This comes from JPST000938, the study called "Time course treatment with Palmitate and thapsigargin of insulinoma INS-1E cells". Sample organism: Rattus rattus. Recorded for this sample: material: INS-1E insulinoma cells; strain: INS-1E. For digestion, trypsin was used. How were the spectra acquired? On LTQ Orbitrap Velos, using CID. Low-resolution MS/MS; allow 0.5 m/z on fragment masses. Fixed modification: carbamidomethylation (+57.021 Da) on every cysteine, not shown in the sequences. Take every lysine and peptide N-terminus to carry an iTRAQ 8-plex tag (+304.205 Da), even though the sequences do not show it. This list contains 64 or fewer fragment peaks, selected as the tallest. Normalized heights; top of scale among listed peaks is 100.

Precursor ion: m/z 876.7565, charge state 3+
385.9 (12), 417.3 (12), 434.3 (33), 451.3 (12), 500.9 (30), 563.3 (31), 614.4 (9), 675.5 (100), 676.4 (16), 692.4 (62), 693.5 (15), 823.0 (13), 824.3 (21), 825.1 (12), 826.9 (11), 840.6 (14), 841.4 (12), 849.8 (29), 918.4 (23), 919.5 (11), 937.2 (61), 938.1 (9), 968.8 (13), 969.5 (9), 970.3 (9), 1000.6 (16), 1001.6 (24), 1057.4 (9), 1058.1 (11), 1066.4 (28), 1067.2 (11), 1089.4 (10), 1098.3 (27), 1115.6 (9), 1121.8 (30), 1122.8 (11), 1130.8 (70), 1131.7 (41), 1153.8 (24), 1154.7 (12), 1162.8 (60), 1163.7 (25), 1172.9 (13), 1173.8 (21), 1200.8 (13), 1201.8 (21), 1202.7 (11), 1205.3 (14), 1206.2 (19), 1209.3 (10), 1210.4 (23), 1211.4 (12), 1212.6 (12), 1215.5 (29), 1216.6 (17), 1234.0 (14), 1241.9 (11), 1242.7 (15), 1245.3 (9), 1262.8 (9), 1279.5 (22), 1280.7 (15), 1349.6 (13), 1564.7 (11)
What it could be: {"EEEPEM(ox)VDSFDTERYK": 0.99}
Molecular formula: C99[13C]14H174N26[15N]2O41S | Calculated mass: 2627.2522 Da | Backbone bonds with an ion: 11 of 15 | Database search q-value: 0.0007 | Protein match: Mitochondrial ribosomal protein L55 (Predicted), isoform CRA_a (Mrpl55, A6HEY4) | Order taken from the database: P4-E5, M6-D8, T12-E13
Peak labels:
* 451.3 = y1
* 614.4 = y2
* 385.9 = y3(2+)
* 1000.6 = y5
* 500.9 = y5(2+)
* 1115.6 = y6
* 1262.8 = y7
* 1349.6 = y8
* 675.5 = y8(2+)
* 968.8 = y13(2+)
* 1098.3 = y15(2+)
* 434.3 = b1
* 563.3 = b2
* 692.4 = b3
* 918.4 = b5
* 1279.5 = b8
* 693.5 = b3 iso1
* 919.5 = b5 iso1
* 1280.7 = b8 iso1